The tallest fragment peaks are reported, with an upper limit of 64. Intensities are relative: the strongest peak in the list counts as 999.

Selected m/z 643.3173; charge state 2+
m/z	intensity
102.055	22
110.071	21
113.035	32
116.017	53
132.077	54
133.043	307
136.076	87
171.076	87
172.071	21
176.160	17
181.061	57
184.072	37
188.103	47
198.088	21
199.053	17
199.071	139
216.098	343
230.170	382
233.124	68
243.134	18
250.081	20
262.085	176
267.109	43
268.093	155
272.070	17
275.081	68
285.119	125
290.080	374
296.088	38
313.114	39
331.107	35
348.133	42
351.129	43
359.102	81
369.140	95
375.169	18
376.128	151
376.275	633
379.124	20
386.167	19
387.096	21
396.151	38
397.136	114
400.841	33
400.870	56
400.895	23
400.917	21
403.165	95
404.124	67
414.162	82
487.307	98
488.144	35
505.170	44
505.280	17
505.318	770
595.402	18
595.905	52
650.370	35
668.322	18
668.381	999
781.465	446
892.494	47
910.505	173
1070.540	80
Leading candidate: TNC(+57.02)ELYEK(+229.16)
Reliability: 0.99
Other possibilities: none
Monoisotopic mass: 1284.6223 Da
Precursor error: -1.7 ppm
Explained intensity: 78%
Bond coverage: 6 of 7
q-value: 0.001
Measured neutral mass: 1284.620 Da
Order not fixed by the main ion series: T1-N2
Assignments: 376.28 is y1, 505.32 is y2, 668.38 is y3, 781.47 is y4, 910.51 is y5, 1070.54 is y6, 216.10 is b2, 376.13 is b3, 505.17 is b4, 487.31 is y2-18, 650.37 is y3-18, 892.49 is y5-18, 198.09 is b2-18, 199.07 is b2-17, 359.10 is b3-17, 488.14 is b4-17, 188.10 is a2, 348.13 is a3, 243.13 is int EL, 262.09 is int C(+57.02)E-28, 272.07 is int C(+57.02)E-18, 275.08 is int NC(+57.02), 290.08 is int C(+57.02)E, 403.17 is int C(+57.02)EL, 404.12 is int NC(+57.02)E, 102.06 is imm E, 133.04 is imm C(cam), 136.08 is imm Y, 230.17 is cleaved tag

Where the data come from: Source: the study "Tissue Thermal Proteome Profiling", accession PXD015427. The analysed material came from Rattus norvegicus. The peptides result from digestion with trypsin. Measured on Q Exactive (HCD).